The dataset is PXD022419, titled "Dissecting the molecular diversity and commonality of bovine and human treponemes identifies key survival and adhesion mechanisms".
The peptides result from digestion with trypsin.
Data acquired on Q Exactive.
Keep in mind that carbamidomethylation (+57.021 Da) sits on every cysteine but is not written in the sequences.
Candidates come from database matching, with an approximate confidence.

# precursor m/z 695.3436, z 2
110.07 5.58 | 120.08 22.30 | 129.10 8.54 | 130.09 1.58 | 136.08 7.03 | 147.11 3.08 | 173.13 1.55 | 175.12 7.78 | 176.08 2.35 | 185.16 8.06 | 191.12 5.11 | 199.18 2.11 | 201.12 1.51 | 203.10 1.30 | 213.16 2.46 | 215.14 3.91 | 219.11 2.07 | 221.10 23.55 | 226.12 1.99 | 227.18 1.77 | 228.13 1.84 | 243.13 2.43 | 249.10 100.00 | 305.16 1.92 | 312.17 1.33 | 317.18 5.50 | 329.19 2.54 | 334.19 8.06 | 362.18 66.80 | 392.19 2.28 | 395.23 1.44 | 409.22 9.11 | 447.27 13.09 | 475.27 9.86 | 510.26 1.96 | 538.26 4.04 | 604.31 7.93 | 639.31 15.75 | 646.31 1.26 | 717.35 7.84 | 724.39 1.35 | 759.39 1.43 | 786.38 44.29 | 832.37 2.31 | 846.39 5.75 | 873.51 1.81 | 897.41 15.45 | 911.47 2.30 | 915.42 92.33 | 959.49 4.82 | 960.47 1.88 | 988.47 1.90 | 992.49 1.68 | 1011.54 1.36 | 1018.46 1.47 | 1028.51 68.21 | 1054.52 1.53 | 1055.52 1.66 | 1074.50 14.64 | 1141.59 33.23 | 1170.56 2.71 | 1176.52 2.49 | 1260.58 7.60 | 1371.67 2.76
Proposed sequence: (-17.03)-QHLIEFTESFR
Probability correct: 0.99
Monoisotopic mass: 1388.6725 Da
Precursor mass error: +0.1 ppm
Explained intensity: 81%
Bond coverage: 8 of 10
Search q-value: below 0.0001
Protein: Efflux ABC transporter, permease protein (FUT82_12185, A0A0B7GX42)
Residues: 70-80
Neutral mass: 1388.673 Da
Annotation: 110.07 [immonium H], 120.08 [immonium F], 175.12 [y1], 199.18 [int(LI-CO)], 215.14 [int(IE-CO)], 221.10 [a2], 227.18 [int(LI)], 243.13 [int(IE)], 249.10 [b2], 305.16 [y2-NH3], 334.19 [a3], 362.18 [b3], 392.19 [y3-NH3], 409.22 [y3], 447.27 [a4], 475.27 [b4], 538.26 [y4], 604.31 [b5], 639.31 [y5], 786.38 [y6], 897.41 [y7-H2O], 915.42 [y7], 1028.51 [y8], 1141.59 [y9]